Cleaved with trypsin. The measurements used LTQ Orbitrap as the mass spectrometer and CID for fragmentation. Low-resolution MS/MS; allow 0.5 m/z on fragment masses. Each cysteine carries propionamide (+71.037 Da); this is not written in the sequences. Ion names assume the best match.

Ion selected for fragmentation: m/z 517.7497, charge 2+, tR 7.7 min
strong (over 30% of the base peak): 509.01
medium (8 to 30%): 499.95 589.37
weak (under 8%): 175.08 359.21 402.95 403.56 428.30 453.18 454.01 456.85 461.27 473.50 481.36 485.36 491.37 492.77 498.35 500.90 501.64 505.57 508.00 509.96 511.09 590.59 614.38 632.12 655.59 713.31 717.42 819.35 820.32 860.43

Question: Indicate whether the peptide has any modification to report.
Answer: No, none.

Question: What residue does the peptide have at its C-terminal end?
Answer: R (arginine).

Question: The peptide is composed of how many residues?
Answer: 9 residues.

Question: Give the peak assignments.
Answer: 589.37 -> y5, 717.42 -> y6 +K, 453.18 -> y8^2 +GM, 632.12 -> b6, 499.95 -> b5-17 or y4-18, 509.01 -> parent-18^2

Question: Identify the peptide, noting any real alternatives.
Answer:
  EGMKADVER | very high

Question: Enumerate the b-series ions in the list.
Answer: b6.